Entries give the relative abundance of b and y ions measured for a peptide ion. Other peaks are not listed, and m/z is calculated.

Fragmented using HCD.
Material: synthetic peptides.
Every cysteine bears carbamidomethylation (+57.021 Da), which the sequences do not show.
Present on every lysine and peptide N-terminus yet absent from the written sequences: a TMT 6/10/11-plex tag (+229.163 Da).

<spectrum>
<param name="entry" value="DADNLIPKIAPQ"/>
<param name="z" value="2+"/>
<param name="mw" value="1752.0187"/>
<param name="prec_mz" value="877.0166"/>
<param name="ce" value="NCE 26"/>
<mz>244.129 315.166 345.197 416.234 531.261 645.304 663.395 719.937 755.456 758.388 803.982 871.472 882.561 995.645 1108.729 1222.772 1325.783 1337.799 1408.836 1438.867 1509.904</mz>
<intensity>5 2 3 2 15 3 9 36 100 14 4 49 50 6 2 12 1 2 3 2 4</intensity>
<ann>"y2" "y3" "b1" "b2" "b3" "b4" "b8^2" "b9^2" "b10^2" "b5" "b11^2" "b6" "y6" "y7" "y8" "y9" "b8" "y10" "y11" "b9" "b10"</ann>
</spectrum>

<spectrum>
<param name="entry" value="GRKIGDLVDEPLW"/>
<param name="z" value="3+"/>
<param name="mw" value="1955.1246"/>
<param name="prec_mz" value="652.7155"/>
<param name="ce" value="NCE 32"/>
<mz>205.097 318.181 415.234 543.345 599.887 649.421 706.935 771.456 819.983 876.525</mz>
<intensity>49 10 17 43 6 13 100 96 28 70</intensity>
<ann>"y1" "y2" "y3" "b6^2" "b7^2" "b8^2" "b9^2" "b10^2" "b11^2" "b12^2"</ann>
</spectrum>

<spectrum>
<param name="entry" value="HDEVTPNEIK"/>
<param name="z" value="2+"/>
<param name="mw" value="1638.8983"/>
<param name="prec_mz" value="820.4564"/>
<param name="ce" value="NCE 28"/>
<mz>367.229 376.276 482.256 489.360 576.280 611.299 618.402 710.367 732.445 829.498 930.546 1022.510 1029.614 1151.553 1158.657 1264.637 1273.684</mz>
<intensity>52 89 90 39 2 45 7 50 5 100 43 4 19 18 32 19 26</intensity>
<ann>"b1" "y1" "b2" "y2" "b8^2" "b3" "y3" "b4" "y4" "y5" "y6" "b7" "y7" "b8" "y8" "b9" "y9"</ann>
</spectrum>

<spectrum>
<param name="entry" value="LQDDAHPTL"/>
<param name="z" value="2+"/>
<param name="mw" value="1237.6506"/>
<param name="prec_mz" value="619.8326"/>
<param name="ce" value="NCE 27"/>
<mz>233.150 330.202 343.254 455.235 467.261 503.761 538.298 554.285 586.340 653.325 701.367 772.404 909.463</mz>
<intensity>7 100 2 42 4 8 15 30 9 5 29 24 94</intensity>
<ann>"y2" "y3" "b1" "b6^2" "y4" "b7^2" "y5" "b8^2" "b3" "y6" "b4" "b5" "b6"</ann>
</spectrum>

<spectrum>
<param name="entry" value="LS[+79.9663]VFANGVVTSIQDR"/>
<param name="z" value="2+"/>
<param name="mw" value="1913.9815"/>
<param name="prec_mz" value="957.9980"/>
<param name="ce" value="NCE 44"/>
<mz>175.119 290.146 343.254 418.204 510.253 531.289 609.321 618.321 719.368 756.389 818.437 827.427 974.527 1088.569 1159.607 1306.675 1405.743</mz>
<intensity>100 8 53 12 4 9 3 9 10 9 9 5 12 10 9 15 3</intensity>
<ann>"y1" "y2" "b1" "y3" "b2" "y4" "b3" "y5" "y6" "b4" "y7" "b5" "y9" "y10" "y11" "y12" "y13"</ann>
</spectrum>

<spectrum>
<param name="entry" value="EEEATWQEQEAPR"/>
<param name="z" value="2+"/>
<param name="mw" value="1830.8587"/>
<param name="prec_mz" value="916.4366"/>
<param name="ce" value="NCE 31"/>
<mz>175.119 272.172 343.209 359.213 472.251 488.255 600.310 617.298 688.335 729.353 789.383 857.411 975.462 1043.490 1103.521 1144.538 1215.575 1232.563 1344.618 1360.622 1473.661 1489.664 1560.702 1657.754</mz>
<intensity>26 53 100 75 15 69 70 88 63 23 83 29 40 38 39 35 49 39 35 15 35 30 19 9</intensity>
<ann>"y1" "y2" "y3" "b1" "y4" "b2" "y5" "b3" "b4" "y6" "b5" "y7" "b6" "y8" "b7" "y9" "y10" "b8" "y11" "b9" "y12" "b10" "b11" "b12"</ann>
</spectrum>

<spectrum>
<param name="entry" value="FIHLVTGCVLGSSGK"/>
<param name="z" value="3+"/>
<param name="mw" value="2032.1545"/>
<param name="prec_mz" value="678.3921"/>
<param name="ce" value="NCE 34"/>
<mz>314.194 370.736 376.276 377.239 389.237 420.271 433.297 470.795 499.305 520.329 579.321 607.361 627.382 628.855 664.383 685.397 713.908 740.466 777.467 839.534 876.535 997.603 1036.566 1093.587 1157.634 1194.635</mz>
<intensity>39 46 10 3 1 29 23 15 21 26 53 27 24 22 100 5 3 14 38 12 6 2 2 3 1 4</intensity>
<ann>"b3^2" "b4^2" "y1" "b1" "y6^2" "b5^2" "y2" "b6^2" "b7^2" "y3" "b8^2" "y4" "b3" "b9^2" "y5" "b10^2" "b11^2" "b4" "y6" "b5" "y7" "b7" "y8" "y9" "b8" "y10"</ann>
</spectrum>

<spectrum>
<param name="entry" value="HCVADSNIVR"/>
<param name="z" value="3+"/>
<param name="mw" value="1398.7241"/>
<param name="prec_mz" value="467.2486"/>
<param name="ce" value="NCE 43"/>
<mz>175.119 184.118 264.134 274.187 313.668 349.186 367.229 387.271 406.700 501.314 527.260 588.346 626.328 703.373 774.410 812.392 873.479</mz>
<intensity>33 15 27 12 4 1 100 8 2 6 37 36 3 15 18 1 1</intensity>
<ann>"y1" "b1^2" "b2^2" "y2" "b3^2" "b4^2" "b1" "y3" "b5^2" "y4" "b2" "y5" "b3" "y6" "y7" "b5" "y8"</ann>
</spectrum>

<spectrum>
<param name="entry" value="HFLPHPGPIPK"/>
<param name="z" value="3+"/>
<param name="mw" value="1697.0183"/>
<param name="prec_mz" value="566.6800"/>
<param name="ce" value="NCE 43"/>
<mz>184.118 237.168 257.652 314.194 367.229 376.276 431.250 473.328 508.287 514.298 586.413 627.382 683.465 724.434 740.487 837.540 861.493</mz>
<intensity>1 3 3 3 32 14 2 100 1 41 3 37 3 1 4 3 3</intensity>
<ann>"b1^2" "y2^2" "b2^2" "b3^2" "b1" "y1" "b5^2" "y2" "b7^2" "b2" "y3" "b3" "y4" "b4" "y5" "y6" "b5"</ann>
</spectrum>

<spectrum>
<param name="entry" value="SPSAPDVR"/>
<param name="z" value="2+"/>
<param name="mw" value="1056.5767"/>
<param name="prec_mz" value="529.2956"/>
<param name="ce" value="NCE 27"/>
<mz>175.119 274.187 317.202 572.324 741.389 784.404</mz>
<intensity>3 100 6 4 3 54</intensity>
<ann>"y1" "y2" "b1" "b4" "y7" "b6"</ann>
</spectrum>

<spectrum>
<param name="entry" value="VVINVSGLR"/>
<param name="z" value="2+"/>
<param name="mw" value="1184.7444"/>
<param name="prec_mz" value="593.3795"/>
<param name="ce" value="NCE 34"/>
<mz>175.119 288.203 329.239 345.224 428.307 432.257 531.325 541.391 645.368 655.434 754.502 758.452 841.534 857.520 898.556 1011.640</mz>
<intensity>88 2 100 8 59 13 10 31 27 60 35 39 23 94 39 23</intensity>
<ann>"y1" "y2" "b1" "y3" "b2" "y4" "y5" "b3" "y6" "b4" "b5" "y7" "b6" "y8" "b7" "b8"</ann>
</spectrum>

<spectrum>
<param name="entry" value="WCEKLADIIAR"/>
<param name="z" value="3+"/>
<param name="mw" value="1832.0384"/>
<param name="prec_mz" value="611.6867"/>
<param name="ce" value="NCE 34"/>
<mz>175.119 472.324 531.794 564.869 588.336 681.368 709.405 737.910 794.452 829.971</mz>
<intensity>36 45 9 9 9 100 9 27 18 18</intensity>
<ann>"y1" "y4" "b4^2" "y8^2" "b5^2" "b7^2" "y10^2" "b8^2" "b9^2" "b10^2"</ann>
</spectrum>